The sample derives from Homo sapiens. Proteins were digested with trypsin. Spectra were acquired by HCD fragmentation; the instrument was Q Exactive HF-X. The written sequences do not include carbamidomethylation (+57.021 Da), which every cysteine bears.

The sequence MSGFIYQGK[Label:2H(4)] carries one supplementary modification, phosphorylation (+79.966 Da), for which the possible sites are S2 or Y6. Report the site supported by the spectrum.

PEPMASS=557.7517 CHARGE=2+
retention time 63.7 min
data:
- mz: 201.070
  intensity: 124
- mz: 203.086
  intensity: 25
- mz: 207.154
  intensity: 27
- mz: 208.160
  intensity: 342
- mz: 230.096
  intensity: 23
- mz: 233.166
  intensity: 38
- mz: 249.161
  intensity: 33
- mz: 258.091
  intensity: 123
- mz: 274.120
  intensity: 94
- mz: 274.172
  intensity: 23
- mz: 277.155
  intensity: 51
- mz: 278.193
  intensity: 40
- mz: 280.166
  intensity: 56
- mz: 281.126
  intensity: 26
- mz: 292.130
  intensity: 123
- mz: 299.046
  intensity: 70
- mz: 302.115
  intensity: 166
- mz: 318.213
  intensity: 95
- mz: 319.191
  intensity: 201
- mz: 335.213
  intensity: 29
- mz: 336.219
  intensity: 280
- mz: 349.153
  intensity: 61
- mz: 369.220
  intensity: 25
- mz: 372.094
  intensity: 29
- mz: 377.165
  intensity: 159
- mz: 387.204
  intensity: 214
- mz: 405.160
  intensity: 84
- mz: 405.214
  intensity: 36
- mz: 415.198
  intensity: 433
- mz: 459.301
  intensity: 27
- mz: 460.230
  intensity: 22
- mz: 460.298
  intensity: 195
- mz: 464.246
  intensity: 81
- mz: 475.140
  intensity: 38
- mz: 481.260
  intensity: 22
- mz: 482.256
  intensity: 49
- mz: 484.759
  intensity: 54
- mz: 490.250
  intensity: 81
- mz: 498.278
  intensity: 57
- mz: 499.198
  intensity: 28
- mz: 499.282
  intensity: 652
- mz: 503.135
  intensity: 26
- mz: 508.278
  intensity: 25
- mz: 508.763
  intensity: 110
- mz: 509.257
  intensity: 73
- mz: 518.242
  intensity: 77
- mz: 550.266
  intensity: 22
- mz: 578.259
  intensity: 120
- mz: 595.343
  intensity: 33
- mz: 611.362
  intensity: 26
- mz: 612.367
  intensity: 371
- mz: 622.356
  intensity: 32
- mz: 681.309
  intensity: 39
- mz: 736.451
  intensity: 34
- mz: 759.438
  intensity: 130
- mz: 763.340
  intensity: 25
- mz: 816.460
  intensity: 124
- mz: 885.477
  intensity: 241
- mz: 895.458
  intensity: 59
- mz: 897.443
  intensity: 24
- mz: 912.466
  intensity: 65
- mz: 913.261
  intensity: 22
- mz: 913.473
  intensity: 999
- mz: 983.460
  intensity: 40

It sits on S2: MS[Phospho]GFIYQGK[Label:2H(4)]. A fit to y4 at 499.282, y5 at 612.367 and y6 at 759.438 is obtained with S2 and not with Y6.

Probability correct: 99%
Annotated peaks: b2-H3PO4 (201.070), y2 (208.160), internal IY-CO (249.161), b3-H3PO4 (258.091), internal IY (277.155), internal YQ (292.130), b2 (299.046), y3-NH3 (319.191), y3 (336.219), internal YQG (349.153), internal S[Phospho]GF (372.094), b4-H3PO4 (405.160), internal IYQ (405.214), a4 (475.140), y4-NH3 (482.256), y4 (499.282), b4 (503.135), precursor-H3PO4(2+) (508.763), b5-H3PO4 (518.242), y5-NH3 (595.343), y5 (612.367), b6-H3PO4 (681.309), y6 (759.438), y7 (816.460), y8-H3PO4 (885.477), y8 (983.460)